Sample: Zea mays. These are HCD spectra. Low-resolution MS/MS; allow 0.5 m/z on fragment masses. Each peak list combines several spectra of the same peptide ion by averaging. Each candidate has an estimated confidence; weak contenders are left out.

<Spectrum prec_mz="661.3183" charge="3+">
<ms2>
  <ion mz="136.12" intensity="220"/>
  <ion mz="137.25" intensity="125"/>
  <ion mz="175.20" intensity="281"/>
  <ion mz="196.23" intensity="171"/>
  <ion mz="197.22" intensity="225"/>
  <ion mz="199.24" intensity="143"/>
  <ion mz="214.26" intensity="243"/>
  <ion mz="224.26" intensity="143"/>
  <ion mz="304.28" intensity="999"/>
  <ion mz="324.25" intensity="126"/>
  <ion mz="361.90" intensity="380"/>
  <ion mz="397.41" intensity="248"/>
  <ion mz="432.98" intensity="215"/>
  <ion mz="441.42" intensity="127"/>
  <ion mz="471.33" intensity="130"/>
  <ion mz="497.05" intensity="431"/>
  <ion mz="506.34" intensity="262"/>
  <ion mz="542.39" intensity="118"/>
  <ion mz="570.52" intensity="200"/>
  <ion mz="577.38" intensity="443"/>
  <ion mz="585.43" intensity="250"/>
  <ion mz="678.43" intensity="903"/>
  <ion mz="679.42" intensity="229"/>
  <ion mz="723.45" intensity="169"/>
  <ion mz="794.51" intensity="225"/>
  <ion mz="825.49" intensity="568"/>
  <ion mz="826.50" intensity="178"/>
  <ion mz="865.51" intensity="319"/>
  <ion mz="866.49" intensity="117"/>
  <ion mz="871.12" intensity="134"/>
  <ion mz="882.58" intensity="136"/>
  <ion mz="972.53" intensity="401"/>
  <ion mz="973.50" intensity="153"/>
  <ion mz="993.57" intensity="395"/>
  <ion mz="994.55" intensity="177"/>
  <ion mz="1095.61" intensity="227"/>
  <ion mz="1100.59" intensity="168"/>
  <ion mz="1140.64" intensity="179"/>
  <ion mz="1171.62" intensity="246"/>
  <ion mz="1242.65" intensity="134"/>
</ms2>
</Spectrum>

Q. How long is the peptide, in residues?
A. It contains 17 residues.

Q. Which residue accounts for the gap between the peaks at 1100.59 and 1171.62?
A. The distance between the peaks is 71.03, which fits the residue mass of alanine (A), 71.04.

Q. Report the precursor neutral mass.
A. Neutral mass: 1980.933 Da; formula: (m/z − 1.00728) × 3.

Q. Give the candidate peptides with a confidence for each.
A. QLVFDHAAQFFTASDER
Probability correct: 99%

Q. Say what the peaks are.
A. y1 = 175.20, a2 = 214.26, b2-H2O = 224.26, y2 = 304.28, b3-NH3 = 324.25, b8-H2O++ = 432.98, b4-NH3 = 471.33, b9-H2O++ = 497.05, y4 = 506.34, b10-H2O++ = 570.52, y5 = 577.38, b5-H2O = 585.43, y6 = 678.43, y6 iso1 = 679.42, b6-NH3 = 723.45, b7-NH3 = 794.51, y7 = 825.49, y7 iso1 = 826.50, y15++ = 871.12, b8 = 882.58, y8 = 972.53, y8 iso1 = 973.50, y9 = 1100.59, b10-NH3 = 1140.64, y10 = 1171.62, y11 = 1242.65

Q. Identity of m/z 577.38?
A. The ion y5 accounts for m/z 577.38: the last 5 residues (ASDER), charge 1+.

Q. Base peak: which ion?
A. The peak at m/z 304.28 is y2: the last 2 residues (ER), charge 1+.